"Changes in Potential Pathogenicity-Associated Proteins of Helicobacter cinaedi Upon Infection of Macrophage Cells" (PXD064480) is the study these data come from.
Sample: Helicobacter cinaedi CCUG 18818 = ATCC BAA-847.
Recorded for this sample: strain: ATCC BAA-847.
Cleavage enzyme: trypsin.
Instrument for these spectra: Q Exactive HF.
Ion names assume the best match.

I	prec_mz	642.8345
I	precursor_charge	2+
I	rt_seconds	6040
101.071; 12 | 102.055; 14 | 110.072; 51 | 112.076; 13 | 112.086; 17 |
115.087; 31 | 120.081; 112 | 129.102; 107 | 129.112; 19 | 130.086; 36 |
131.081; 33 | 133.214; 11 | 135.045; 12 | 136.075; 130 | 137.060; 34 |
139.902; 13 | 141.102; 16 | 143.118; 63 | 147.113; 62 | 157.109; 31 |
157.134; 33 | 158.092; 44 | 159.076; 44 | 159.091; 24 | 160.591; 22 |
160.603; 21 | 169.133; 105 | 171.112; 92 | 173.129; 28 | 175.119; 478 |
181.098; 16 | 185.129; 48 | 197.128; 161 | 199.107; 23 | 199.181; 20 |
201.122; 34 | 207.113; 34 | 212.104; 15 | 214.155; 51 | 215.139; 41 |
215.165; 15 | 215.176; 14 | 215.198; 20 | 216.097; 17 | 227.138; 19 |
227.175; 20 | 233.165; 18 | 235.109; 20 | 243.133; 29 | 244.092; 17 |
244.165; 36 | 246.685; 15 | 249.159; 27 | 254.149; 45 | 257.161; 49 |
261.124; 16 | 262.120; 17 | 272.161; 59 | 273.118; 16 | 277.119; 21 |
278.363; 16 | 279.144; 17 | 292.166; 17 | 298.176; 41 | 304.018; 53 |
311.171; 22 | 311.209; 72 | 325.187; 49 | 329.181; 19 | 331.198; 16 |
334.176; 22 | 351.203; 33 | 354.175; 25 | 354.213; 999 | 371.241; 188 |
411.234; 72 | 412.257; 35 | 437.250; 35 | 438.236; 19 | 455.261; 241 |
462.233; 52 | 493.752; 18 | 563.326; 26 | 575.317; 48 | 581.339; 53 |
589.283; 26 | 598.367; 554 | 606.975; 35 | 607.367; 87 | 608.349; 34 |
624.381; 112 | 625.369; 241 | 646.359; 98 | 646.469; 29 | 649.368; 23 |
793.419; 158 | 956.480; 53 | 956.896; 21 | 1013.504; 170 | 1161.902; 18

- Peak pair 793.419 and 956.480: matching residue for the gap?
  Difference 163.061, in line with tyrosine (Y) (residue mass 163.063).

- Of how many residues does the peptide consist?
  The peptide has 12 residues.

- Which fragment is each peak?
  y1 +R (175.12), y4 +ATD (462.23), y5 +I (575.32), y6 +A (646.36), y7 +F (793.42), y8 +Y (956.48), y9 +G (1013.50), b2 +SA (159.08), b3 +L (272.16), b4 +G (329.18), y1-H2O (157.11), y1-NH3 (158.09), y2-NH3 (273.12), b3-H2O (254.15), b4-H2O (311.17), a2 (131.08), a3 (244.17), int(LGY) (334.18), imm R-NH3 (112.09), imm F (120.08), imm R (129.11), imm Y (136.08)

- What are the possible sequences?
  1) SALGYFAIATDR | almost certain

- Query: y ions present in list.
  y1, y4, y5, y6, y7, y8 and y9.

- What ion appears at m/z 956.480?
  m/z 956.480 is due to y8, that is, the last 8 residues (YFAIATDR), charge 1+.

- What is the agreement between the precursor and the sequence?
  +2.7 ppm, based on a calculated m/z of 642.8328.